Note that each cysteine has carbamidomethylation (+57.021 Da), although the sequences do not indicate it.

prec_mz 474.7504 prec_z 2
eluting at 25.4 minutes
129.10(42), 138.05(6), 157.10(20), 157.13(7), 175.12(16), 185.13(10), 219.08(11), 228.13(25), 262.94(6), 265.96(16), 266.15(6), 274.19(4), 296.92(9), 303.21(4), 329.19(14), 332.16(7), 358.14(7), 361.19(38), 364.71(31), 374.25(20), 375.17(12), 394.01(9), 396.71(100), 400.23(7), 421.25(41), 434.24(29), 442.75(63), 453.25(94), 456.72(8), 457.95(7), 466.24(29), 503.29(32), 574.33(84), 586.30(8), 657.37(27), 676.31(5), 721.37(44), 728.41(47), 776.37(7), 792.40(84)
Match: (carb)-IAM(ox)AEAKR
Probability: 85%
Modifications: carbamylation on the N-terminus and oxidation on M3
Molecular formula: C38H69N13O13S
Error: +0.4 ppm
Bond coverage: 7 of 7
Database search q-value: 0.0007
Protein match: Small ribosomal subunit protein uS2 (rpsB, Q3ZZC1)
Position in protein: 171-178
Order taken from the database: none
Identified fragments:
y1 +R	175.12
y2 +K	303.21
y3 +A	374.25
y4 +E	503.29
y5 +A	574.33
y6 +M(ox)	721.37
y6 2+	361.19
y7 +A	792.40
y7 2+	396.71
b1 +(carb)-I	157.10
b2 +A	228.13
b3 +M(ox)	375.17
y6-CH4SO	657.37
y6-CH4SO 2+	329.19
y7-CH4SO	728.41
y7-CH4SO 2+	364.71
a1	129.10
precursor-CH4SO 2+	442.75
precursor-NH3 2+	466.24
internal-AM(ox)	219.08

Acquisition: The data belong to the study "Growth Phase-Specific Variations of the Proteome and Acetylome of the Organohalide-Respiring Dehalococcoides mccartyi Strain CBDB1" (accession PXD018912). The sample material stems from Dehalococcoides mccartyi CBDB1. The sample: strain: CBDB1; material: cells; medium: carbonate-buffered synthetic medium with acetate, hydrogen and 1,2,3-trichlorobenzene. Protease: trypsin.